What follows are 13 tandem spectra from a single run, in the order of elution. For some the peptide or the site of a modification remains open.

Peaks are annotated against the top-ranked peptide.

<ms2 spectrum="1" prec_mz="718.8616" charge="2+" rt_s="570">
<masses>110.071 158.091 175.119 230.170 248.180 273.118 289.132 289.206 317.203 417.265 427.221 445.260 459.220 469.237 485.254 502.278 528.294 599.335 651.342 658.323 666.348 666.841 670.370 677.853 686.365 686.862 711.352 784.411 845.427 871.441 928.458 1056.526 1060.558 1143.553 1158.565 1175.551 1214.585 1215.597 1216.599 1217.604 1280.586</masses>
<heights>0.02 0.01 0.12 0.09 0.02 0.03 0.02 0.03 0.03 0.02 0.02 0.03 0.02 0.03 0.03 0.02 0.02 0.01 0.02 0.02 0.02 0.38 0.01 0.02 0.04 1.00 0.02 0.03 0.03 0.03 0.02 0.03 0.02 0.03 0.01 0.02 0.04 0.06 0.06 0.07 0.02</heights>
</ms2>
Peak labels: 158.09 y1-NH3 | 175.12 y1 | 230.17 intact tag | 289.13 y2-NH3 | 289.21 a1 | 317.20 b1 | 417.27 a3 | 445.26 b3 | 485.25 y4-NH3 | 502.28 y4 | 528.29 b4-CH4SO | 599.34 b5-CH4SO | 670.37 b6-CH4SO | 686.86 precursor-CH4SO(2+) | 784.41 b7-CH4SO | 845.43 y8 | 871.44 b8-CH4SO | 1056.53 y11-CH4SO
Suggested sequence: [TMT6plex]-SGAM[Oxidation]AANSPVMR
Reliability: 0.90
Other possibilities: none close

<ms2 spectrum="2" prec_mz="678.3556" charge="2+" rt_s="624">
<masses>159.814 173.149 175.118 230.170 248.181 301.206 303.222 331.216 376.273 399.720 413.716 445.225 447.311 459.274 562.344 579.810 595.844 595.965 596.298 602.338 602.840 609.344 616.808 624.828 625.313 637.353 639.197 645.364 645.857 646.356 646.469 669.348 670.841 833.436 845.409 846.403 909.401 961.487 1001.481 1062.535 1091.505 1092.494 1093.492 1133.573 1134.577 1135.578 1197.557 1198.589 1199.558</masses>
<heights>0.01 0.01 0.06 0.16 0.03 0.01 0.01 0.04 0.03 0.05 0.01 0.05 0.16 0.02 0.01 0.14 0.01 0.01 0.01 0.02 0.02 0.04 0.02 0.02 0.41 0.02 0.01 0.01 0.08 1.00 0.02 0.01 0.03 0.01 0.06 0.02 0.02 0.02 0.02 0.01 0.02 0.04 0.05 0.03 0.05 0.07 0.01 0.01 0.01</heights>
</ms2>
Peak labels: 230.17 intact tag | 303.22 a1 | 331.22 b1 | 376.27 y1 | 447.31 y2 | 459.27 b3 | 562.34 y3 | 646.36 precursor-CH4SO(2+) | 669.35 precursor-H2O(2+) | 833.44 y6-CH4SO | 909.40 b7
Suggested sequence: [TMT6plex]-TGAGMM[Oxidation]DAK[TMT6plex]
Reliability: 0.45
Other possibilities: [TMT6plex]-TGAGM[Oxidation]MDAK[TMT6plex] (confidence 0.45)
These differ only in where the modification sits.

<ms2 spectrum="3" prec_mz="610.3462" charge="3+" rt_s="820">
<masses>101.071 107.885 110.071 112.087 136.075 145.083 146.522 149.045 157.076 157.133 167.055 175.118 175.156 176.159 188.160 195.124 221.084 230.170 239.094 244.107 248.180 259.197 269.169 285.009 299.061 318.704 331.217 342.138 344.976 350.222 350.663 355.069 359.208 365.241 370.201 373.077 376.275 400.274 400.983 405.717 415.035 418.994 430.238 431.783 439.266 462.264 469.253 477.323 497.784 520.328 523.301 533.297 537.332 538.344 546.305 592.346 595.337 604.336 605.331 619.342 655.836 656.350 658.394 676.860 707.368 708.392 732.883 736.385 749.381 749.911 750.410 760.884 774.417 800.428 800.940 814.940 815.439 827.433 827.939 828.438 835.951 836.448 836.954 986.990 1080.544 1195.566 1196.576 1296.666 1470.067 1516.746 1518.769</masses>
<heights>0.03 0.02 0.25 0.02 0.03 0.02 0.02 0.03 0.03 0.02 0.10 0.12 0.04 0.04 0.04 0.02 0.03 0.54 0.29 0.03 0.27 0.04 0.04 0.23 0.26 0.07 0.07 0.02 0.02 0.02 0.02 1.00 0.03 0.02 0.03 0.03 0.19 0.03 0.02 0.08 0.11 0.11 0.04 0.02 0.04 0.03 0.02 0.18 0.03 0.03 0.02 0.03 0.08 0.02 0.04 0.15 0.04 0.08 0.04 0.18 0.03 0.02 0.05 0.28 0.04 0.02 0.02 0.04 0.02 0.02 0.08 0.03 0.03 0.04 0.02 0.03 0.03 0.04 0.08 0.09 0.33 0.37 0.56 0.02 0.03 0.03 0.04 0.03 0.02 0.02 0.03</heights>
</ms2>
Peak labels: 230.17 intact tag | 331.22 b1 | 376.28 y1 | 477.32 y2 | 592.35 y3 | 604.34 precursor-H2O(3+) | 619.34 b7(2+) | 676.86 b8(2+) | 707.37 y4 | 749.91 y9(2+)
Suggested sequence: [TMT6plex]-TTGK[TMT6plex]FEDDTK[TMT6plex]
Reliability: 0.90
Other possibilities: none close

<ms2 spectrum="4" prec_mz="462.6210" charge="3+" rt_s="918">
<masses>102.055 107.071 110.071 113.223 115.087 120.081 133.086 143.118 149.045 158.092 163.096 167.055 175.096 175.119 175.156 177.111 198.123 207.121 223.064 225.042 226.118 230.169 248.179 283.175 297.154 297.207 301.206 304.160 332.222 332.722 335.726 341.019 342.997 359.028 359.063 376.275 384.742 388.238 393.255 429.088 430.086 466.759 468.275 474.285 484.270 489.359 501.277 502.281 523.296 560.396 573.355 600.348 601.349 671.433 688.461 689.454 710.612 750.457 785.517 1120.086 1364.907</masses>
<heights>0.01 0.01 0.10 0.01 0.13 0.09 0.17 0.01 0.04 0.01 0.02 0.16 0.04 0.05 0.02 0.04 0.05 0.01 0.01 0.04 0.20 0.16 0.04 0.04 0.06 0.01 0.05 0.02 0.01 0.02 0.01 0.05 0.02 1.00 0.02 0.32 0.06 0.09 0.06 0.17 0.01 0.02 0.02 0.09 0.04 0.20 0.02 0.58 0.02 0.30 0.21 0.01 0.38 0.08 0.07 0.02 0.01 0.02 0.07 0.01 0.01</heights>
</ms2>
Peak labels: 198.12 internal-PQ-CO | 226.12 internal-PQ | 230.17 intact tag | 297.15 internal-PQA | 301.21 b1 | 376.28 y1 | 384.74 y5-NH3(2+) | 388.24 b2 | 393.26 y5(2+) | 474.29 a3 | 484.27 b3-H2O | 489.36 y2 | 502.28 b3 | 560.40 y3 | 573.36 a4 | 601.35 b4 | 671.43 y4-NH3 | 688.46 y4
Suggested sequence: [TMT6plex]-ASNVPQALK[TMT6plex]
Reliability: 0.99
Other possibilities: none close

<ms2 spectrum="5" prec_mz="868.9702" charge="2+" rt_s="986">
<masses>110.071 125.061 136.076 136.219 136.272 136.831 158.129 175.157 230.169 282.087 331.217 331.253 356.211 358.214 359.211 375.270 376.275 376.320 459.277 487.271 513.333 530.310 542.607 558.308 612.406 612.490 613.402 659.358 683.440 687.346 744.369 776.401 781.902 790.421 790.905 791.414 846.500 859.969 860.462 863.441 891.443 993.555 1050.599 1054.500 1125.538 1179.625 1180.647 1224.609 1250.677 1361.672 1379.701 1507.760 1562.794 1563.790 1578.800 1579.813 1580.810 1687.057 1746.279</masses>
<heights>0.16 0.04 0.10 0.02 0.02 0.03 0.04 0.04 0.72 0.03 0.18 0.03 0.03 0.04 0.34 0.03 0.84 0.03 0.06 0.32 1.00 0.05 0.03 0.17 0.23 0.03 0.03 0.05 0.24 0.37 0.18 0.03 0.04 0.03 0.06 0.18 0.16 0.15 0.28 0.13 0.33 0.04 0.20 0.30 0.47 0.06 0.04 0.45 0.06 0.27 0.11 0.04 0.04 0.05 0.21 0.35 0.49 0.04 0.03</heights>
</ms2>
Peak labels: 110.07 imm H | 136.08 imm Y | 230.17 intact tag | 331.22 a1 | 359.21 b1 | 376.28 y1 | 459.28 a2 | 487.27 b2 | 513.33 y2 | 530.31 a3 | 558.31 b3 | 612.41 y3 | 659.36 a4 | 683.44 y4 | 687.35 b4 | 744.37 b5 | 846.50 y5 | 859.97 precursor-H2O(2+) | 860.46 precursor-NH3(2+) | 863.44 a6 | 891.44 b6 | 993.56 y6 | 1050.60 y7 | 1054.50 b7 | 1125.54 b8 | 1179.63 y8 | 1224.61 b9 | 1250.68 y9 | 1361.67 b10
Suggested sequence: [TMT6plex]-EQAEGFYAVHK[TMT6plex]
Reliability: 0.99
Other possibilities: none close

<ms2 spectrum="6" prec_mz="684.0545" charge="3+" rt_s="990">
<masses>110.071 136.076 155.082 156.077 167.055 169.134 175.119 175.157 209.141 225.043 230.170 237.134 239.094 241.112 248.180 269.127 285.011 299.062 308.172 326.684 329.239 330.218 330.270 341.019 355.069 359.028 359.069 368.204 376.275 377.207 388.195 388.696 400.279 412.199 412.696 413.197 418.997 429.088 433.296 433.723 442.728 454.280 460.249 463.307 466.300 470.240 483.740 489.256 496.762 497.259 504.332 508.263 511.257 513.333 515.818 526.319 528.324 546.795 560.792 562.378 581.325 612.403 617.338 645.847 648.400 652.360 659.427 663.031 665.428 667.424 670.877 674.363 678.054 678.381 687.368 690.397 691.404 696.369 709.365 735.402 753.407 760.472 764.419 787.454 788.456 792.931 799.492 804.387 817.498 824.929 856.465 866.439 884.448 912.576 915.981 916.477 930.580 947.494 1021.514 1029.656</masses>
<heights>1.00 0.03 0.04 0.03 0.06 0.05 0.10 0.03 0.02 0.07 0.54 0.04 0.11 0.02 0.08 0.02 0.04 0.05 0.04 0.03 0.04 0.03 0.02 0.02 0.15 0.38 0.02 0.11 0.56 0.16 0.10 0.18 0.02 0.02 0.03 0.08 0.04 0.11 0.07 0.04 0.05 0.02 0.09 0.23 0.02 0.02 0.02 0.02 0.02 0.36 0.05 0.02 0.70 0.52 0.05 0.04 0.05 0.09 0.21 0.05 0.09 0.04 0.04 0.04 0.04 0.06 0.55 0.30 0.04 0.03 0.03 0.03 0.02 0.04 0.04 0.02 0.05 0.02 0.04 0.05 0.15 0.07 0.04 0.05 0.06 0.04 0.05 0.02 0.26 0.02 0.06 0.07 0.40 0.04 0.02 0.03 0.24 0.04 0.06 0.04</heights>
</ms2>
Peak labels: 110.07 imm H | 209.14 internal-HV-CO | 230.17 intact tag | 237.13 internal-HV | 326.68 b4(2+) | 329.24 b1 | 330.22 y4(2+) | 368.20 b5-H2O(2+) | 376.28 y1 | 377.21 b5(2+) | 433.72 b6-H2O(2+) | 442.73 b6(2+) | 463.31 y2 | 466.30 b2 | 511.26 b7(2+) | 560.79 b8(2+) | 562.38 y3 | 581.33 b3 | 617.34 b9(2+) | 645.85 b10(2+) | 652.36 b4 | 659.43 y4 | 678.05 precursor-H2O(3+) | 678.38 precursor-NH3(3+) | 687.37 b11-H2O(2+) | 696.37 b11(2+) | 735.40 b5-H2O | 753.41 b5 | 760.47 y5 | 792.93 y13(2+) | 799.49 y6-H2O | 817.50 y6 | 866.44 b6-H2O | 884.45 b6 | 912.58 y7-H2O | 930.58 y7 | 1021.51 b7 | 1029.66 y8
Suggested sequence: [TMT6plex]-VHDATMHVLGTPVSK[TMT6plex]
Reliability: 0.99
Other possibilities: none close

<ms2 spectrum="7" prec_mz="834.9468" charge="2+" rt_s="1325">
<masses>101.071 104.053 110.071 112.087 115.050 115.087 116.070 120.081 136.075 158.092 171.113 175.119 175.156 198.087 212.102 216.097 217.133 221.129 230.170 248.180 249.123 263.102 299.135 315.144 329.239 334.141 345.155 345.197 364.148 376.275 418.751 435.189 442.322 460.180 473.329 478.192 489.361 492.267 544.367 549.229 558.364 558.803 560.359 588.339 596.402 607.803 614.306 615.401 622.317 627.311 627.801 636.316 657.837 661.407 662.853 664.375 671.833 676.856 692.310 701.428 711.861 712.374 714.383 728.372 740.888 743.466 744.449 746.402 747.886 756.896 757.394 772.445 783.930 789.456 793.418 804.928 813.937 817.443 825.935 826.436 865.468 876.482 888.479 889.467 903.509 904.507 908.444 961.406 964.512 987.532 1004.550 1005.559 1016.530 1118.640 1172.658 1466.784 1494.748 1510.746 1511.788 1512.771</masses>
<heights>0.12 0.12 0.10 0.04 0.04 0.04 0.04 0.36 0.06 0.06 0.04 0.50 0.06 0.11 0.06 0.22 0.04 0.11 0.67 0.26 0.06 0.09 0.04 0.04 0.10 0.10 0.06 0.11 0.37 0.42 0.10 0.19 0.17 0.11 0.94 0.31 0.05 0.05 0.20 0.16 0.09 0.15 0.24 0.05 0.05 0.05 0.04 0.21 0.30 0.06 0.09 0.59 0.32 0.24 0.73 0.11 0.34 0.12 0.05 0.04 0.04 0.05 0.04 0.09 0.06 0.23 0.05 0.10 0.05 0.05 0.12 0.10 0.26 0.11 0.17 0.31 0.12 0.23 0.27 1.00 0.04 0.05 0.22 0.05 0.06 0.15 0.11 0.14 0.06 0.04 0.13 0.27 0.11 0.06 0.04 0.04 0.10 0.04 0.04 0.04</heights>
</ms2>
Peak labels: 112.09 imm R-NH3 | 120.08 imm F | 136.08 imm Y | 158.09 y1-NH3 | 175.12 y1 | 230.17 intact tag | 345.20 b1 | 492.27 b2 | 662.85 y11(2+) | 664.38 y6 | 676.86 b9(2+) | 712.37 b10(2+) | 747.89 b11(2+) | 793.42 y7 | 825.94 precursor-H2O(2+) | 826.44 precursor-NH3(2+) | 876.48 b5 | 908.44 y8
Suggested sequence: [TMT6plex]-DFLRDEYLAAAR
Reliability: 0.99
Other possibilities: none close

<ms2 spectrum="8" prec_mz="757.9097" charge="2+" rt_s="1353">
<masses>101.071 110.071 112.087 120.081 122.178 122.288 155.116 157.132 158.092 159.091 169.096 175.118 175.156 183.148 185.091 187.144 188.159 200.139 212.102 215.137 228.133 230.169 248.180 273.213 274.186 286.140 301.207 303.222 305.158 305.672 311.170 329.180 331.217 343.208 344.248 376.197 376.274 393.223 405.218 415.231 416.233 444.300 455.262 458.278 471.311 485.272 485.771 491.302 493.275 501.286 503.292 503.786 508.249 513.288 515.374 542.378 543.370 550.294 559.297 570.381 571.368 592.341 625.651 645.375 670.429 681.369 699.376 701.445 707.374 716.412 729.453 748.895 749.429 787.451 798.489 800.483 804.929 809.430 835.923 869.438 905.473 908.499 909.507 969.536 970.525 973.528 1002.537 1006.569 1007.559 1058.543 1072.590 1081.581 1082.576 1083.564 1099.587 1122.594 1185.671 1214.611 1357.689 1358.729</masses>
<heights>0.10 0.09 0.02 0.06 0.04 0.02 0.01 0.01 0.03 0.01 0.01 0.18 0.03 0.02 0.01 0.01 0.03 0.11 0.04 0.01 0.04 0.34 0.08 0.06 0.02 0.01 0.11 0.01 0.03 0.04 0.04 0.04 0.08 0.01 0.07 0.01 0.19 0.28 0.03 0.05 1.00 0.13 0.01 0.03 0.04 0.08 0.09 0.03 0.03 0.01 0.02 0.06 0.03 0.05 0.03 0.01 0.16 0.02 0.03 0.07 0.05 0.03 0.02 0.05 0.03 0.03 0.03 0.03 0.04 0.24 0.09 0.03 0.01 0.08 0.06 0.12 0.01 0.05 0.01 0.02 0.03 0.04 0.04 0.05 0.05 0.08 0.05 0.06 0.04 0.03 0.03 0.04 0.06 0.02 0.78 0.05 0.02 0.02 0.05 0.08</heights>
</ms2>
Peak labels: 101.07 imm Q | 112.09 imm R-NH3 | 120.08 imm F | 158.09 y1-NH3 | 169.10 internal-PA | 175.12 y1 | 200.14 internal-QV-CO | 228.13 internal-QV | 230.17 intact tag | 273.21 a1 | 286.14 internal-VDA | 301.21 b1 | 305.16 y2-NH3 | 376.20 y3-NH3 | 393.22 y3 | 416.23 b2 | 493.28 internal-PPAQV | 508.25 y4 | 513.29 b3 | 550.29 y10(2+) | 592.34 internal-PPAQVV | 681.37 b5 | 748.90 precursor-H2O(2+) | 809.43 b6 | 905.47 y8 | 908.50 b7 | 1002.54 y9 | 1007.56 b8 | 1081.58 y10-H2O | 1099.59 y10 | 1122.59 b9 | 1214.61 y11
Suggested sequence: [TMT6plex]-ADPPAQVVDAFR
Reliability: 0.99
Other possibilities: none close
Likely co-fragmented peptide: [TMT6plex]-TLVWAPQDK[TMT6plex], charge 2, m/z 758.45; its peaks: 376.27 y1 | 444.30 b2 | 491.30 y2 | 543.37 b3 | 716.41 y4 | 787.45 y5 | 800.48 b5 | 973.53 y6 | 1072.59 y7 | 1185.67 y8

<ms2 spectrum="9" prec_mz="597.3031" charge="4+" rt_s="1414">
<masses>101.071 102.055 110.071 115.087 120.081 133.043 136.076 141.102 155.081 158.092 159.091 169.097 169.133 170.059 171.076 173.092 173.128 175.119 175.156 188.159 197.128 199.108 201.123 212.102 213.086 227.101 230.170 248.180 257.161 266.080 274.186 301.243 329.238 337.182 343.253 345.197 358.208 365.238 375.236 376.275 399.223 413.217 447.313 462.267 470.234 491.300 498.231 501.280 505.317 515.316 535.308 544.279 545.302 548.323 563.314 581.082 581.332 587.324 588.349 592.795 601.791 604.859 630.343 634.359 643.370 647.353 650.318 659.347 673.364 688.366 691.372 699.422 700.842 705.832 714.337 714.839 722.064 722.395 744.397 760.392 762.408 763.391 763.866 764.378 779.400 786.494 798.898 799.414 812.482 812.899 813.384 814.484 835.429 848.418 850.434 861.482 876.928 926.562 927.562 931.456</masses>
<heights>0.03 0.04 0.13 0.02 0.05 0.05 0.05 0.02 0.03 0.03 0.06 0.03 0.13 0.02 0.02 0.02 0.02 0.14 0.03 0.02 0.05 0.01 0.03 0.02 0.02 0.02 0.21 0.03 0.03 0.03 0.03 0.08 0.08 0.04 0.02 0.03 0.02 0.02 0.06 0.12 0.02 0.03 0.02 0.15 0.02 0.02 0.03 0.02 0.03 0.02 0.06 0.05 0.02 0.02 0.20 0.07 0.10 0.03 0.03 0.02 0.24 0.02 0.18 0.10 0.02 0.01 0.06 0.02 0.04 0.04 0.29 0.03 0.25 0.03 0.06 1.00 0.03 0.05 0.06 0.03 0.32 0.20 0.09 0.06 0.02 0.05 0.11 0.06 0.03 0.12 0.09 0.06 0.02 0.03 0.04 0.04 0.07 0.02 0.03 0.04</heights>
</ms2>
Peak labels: 102.06 imm E | 155.08 internal-AT-H2O | 158.09 y1-NH3 | 159.09 imm W | 169.13 internal-PV-CO | 173.09 internal-AT | 173.13 internal-TV-CO | 175.12 y1 | 197.13 internal-PV | 199.11 internal-PE-CO | 201.12 internal-TV | 213.09 internal-DP | 227.10 internal-PE | 230.17 intact tag | 257.16 y2-NH3 | 274.19 y2 | 301.24 a1 | 329.24 b1 | 337.18 y7-H2O(2+) | 358.21 y3-NH3 | 375.24 y3 | 462.27 y4 | 498.23 internal-RDPE | 515.32 b2 | 544.28 b6(2+) | 545.30 y5-H2O | 563.31 y5 | 601.79 b7(2+) | 630.34 b3 | 650.32 b8(2+) | 673.36 y7-H2O | 691.37 y7 | 705.83 b9-H2O(2+) | 714.84 b9(2+) | 744.40 y8-H2O | 762.41 y8 | 812.90 b11(2+) | 848.42 b12(2+) | 861.48 y9 | 876.93 b13(2+) | 931.46 b5
Suggested sequence: [TMT6plex]-VWDWDRDPEPVAGATSTVR
Reliability: 0.99
Other possibilities: none close

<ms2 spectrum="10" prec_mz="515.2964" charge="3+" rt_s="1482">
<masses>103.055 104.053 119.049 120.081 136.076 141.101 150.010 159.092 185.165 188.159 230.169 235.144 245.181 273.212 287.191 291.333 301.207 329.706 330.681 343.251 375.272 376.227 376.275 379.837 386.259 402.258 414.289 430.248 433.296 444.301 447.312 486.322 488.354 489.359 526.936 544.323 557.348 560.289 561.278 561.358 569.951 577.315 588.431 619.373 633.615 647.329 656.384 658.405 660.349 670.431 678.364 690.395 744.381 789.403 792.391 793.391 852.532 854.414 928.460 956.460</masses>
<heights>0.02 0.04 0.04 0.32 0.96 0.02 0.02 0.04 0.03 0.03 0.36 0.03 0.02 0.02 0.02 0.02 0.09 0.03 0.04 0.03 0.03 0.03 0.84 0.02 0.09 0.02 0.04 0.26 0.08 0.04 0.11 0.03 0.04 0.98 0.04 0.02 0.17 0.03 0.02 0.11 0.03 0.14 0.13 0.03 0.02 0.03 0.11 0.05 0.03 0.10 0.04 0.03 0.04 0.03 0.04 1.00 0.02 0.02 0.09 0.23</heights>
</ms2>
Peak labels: 120.08 imm F | 136.08 imm Y | 230.17 intact tag | 245.18 y2(2+) | 273.21 a1 | 301.21 b1 | 376.28 y1 | 402.26 a2 | 430.25 b2 | 489.36 y2 | 577.32 b3 | 588.43 y3 | 660.35 b4-H2O | 678.36 b4 | 793.39 b5 | 928.46 a6 | 956.46 b6
Suggested sequence: [TMT6plex]-AEFTDYVIK[TMT6plex]
Reliability: 0.99
Other possibilities: none close

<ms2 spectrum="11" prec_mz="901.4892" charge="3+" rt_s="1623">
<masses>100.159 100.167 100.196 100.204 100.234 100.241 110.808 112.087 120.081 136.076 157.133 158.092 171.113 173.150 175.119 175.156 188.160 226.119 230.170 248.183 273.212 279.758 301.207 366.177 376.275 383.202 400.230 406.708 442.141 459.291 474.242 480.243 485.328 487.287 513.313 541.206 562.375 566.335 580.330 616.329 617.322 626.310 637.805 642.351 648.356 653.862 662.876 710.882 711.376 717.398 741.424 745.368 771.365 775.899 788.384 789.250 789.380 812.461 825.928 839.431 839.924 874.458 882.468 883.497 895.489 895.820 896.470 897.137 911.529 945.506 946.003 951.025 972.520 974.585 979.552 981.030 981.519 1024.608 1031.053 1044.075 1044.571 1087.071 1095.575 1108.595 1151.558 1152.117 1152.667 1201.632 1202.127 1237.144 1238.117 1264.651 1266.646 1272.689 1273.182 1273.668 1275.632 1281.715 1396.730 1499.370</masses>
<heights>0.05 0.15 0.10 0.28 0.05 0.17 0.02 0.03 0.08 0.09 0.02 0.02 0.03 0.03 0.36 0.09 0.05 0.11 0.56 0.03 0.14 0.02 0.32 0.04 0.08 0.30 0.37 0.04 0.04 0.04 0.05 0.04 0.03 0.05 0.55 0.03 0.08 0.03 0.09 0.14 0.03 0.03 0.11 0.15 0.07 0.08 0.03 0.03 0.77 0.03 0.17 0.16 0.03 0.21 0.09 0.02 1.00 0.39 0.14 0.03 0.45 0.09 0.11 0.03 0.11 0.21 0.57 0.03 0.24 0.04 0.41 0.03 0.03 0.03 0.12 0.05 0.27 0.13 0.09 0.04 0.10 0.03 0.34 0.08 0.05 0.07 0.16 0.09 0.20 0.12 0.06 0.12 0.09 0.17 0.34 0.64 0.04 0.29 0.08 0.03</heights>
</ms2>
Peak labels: 112.09 imm R-NH3 | 120.08 imm F | 158.09 y1-NH3 | 171.11 internal-VA | 175.12 y1 | 226.12 internal-PQ | 230.17 intact tag | 273.21 a1 | 301.21 b1 | 383.20 y3-NH3 | 400.23 y3 | 459.29 a2 | 487.29 b2 | 513.31 y4 | 580.33 b6(2+) | 616.33 b3 | 642.35 y5 | 653.86 b7(2+) | 711.38 b8(2+) | 741.42 y6 | 745.37 b4 | 775.90 b9(2+) | 812.46 y7 | 839.92 b10(2+) | 895.49 precursor-H2O(3+) | 895.82 precursor-NH3(3+) | 896.47 b11(2+) | 911.53 y8 | 946.00 b12(2+) | 951.03 y14(2+) | 972.52 b13-H2O(2+) | 979.55 y15(2+) | 981.52 b13(2+) | 1024.61 y9 | 1031.05 b14(2+) | 1044.08 y16(2+) | 1087.07 b15-NH3(2+) | 1095.58 b15(2+) | 1108.60 y17(2+) | 1152.12 b16(2+) | 1152.67 y10 | 1201.63 y18(2+) | 1202.13 y18(2+) iso1 | 1281.72 y11 | 1396.73 y12
Suggested sequence: [TMT6plex]-AWEEGK[TMT6plex]FDEQLVAVEIPQR
Reliability: 0.99
Other possibilities: none close

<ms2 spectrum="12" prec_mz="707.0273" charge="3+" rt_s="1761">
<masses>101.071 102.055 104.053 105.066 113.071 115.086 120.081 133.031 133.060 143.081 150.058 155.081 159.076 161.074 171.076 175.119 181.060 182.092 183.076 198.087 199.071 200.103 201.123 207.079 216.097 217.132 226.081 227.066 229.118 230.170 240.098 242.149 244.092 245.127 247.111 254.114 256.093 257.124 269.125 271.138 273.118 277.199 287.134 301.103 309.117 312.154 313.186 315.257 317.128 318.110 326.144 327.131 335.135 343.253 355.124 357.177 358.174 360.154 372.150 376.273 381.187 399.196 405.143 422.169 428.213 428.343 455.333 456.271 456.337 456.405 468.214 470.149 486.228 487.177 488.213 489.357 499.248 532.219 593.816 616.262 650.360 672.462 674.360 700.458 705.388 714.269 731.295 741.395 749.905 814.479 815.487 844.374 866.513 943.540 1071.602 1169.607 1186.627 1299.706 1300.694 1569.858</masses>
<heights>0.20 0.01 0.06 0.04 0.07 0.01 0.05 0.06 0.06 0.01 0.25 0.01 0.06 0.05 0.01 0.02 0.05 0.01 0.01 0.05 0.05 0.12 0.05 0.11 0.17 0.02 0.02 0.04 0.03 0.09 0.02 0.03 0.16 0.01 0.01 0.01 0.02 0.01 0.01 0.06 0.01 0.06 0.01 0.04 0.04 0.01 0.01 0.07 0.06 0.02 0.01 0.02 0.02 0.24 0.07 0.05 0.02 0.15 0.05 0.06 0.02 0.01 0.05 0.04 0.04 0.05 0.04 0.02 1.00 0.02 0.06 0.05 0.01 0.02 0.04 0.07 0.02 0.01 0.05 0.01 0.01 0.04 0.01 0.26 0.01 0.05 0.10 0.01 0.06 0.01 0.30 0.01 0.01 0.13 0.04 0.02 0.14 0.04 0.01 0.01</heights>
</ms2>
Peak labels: 101.07 imm Q | 104.05 imm M | 115.09 internal-AA-CO | 120.08 imm F | 143.08 internal-AA | 150.06 y1 | 198.09 internal-QS-H2O | 200.10 internal-QA | 201.12 internal-DI-CO | 207.08 y2 | 216.10 internal-QS | 217.13 internal-PF-CO | 229.12 internal-DI | 230.17 intact tag | 242.15 internal-IQ | 244.09 internal-DQ | 245.13 internal-PF | 257.12 internal-QQ | 269.13 internal-AQS-H2O | 271.14 internal-QAA | 273.12 internal-SQG | 287.13 internal-AQS | 313.19 internal-IQA | 315.26 a1 | 317.13 y3-H2O | 318.11 y3-NH3 | 335.14 y3 | 343.25 b1 | 357.18 internal-QDI | 358.17 internal-AAQS | 360.15 internal-PFD | 372.15 internal-DQQ | 399.20 internal-QAAQ | 405.14 y4-NH3 | 422.17 y4 | 428.21 internal-DIQA | 428.34 a2 | 456.34 b2 | 487.18 internal-DQQD | 488.21 internal-PFDQ | 532.22 y5-H2O | 672.46 a4 | 700.46 b4 | 731.30 internal-PFDQQD | 815.49 b5 | 943.54 b6 | 1071.60 b7 | 1169.61 b8-NH3 | 1186.63 b8 | 1299.71 b9 | 1569.86 b12
Suggested sequence: [TMT6plex]-IIPFDQQDIQAAQSQGM
Reliability: 0.99
Other possibilities: none close

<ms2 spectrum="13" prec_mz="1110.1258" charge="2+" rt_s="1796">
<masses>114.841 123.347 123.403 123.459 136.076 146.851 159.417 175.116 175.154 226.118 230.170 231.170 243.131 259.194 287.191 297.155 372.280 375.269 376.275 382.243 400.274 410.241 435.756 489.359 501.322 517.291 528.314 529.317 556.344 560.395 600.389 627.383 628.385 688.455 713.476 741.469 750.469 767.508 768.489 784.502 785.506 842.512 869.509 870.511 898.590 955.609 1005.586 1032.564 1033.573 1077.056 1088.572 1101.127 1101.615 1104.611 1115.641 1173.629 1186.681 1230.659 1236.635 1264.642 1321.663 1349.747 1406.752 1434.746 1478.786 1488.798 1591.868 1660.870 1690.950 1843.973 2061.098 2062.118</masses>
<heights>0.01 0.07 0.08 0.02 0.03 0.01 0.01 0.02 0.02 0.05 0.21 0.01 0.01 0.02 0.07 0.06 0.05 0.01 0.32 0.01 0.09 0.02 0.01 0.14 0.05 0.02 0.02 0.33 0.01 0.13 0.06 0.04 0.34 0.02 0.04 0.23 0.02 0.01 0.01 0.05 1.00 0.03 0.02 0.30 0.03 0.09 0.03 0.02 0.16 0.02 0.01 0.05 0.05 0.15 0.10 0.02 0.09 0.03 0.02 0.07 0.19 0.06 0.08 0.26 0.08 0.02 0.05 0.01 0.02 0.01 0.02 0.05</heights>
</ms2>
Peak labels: 136.08 imm Y | 226.12 internal-PQ | 230.17 intact tag | 243.13 internal-LE | 259.19 a1 | 287.19 b1 | 297.16 internal-PQA | 372.28 a2 | 376.28 y1 | 400.27 b2 | 410.24 internal-IPQA | 489.36 y2 | 501.32 a3 | 529.32 b3 | 560.40 y3 | 600.39 a4 | 628.39 b4 | 688.46 y4 | 713.48 a5 | 741.47 b5 | 785.51 y5 | 842.51 a6 | 870.51 b6 | 898.59 y6 | 955.61 y7 | 1005.59 a7 | 1033.57 b7 | 1101.13 precursor-H2O(2+) | 1101.62 precursor-NH3(2+) | 1104.61 b8 | 1115.64 y8 | 1186.68 y9 | 1264.64 b9 | 1321.66 b10 | 1349.75 y10 | 1406.75 a11 | 1434.75 b11 | 1478.79 y11 | 1591.87 y12 | 1690.95 y13 | 1843.97 b15
Suggested sequence: [TMT6plex]-GLEVIEYAC[Carbamidomethyl]GIPQALK[TMT6plex]
Reliability: 0.99
Other possibilities: none close

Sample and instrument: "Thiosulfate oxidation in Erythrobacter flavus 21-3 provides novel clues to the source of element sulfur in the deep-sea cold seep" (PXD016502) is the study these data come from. The sample was sourced from Qipengyuania flava. Conditions of this sample: strain: 21-3; genome: CP032228; material: cells; genotype: wild type; medium: 2216E marine broth in artificial seawater. Proteolysis: trypsin. The instrument in this experiment was Q Exactive Plus; ions were fragmented by HCD.